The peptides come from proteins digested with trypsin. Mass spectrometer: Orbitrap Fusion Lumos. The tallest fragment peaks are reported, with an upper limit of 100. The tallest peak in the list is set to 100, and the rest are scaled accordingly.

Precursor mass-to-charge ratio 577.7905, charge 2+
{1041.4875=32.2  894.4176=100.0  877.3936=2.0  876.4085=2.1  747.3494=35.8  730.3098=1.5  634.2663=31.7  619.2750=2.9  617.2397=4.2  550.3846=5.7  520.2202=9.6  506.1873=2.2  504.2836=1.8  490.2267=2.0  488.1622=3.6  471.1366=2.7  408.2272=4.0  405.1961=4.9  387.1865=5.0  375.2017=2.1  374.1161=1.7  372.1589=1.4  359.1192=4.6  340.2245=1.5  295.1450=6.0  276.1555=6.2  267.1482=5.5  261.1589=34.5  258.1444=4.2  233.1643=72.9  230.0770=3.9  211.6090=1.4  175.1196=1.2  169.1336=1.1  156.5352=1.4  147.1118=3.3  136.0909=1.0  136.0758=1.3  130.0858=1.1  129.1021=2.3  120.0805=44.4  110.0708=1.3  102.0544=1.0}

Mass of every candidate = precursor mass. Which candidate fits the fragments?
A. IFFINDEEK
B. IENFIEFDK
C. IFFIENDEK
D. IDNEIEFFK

The answer is A. b and y ions with a match: 10 for A, 2 for B, 8 for C and 2 for D.

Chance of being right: 99%
Fragment matches: E immonium (102.0544); F immonium (120.0805); y1-H2O (129.1021); y1-NH3 (130.0858); y1 (147.1118); int(ND) (230.0770); a2 (233.1643); y2-H2O (258.1444); b2 (261.1589); int(FF-CO) (267.1482); y2 (276.1555); int(FF) (295.1450); int(NDE) (359.1192); int(DEE) (374.1161); int(FIN) (375.2017); y3-H2O (387.1865); y3 (405.1961); b3 (408.2272); int(NDEE) (488.1622); int(FIND) (490.2267); y4 (520.2202); y5-NH3 (617.2397); y5 (634.2663); y6 (747.3494); y7-H2O (876.4085); y7-NH3 (877.3936); y7 (894.4176); y8 (1041.4875)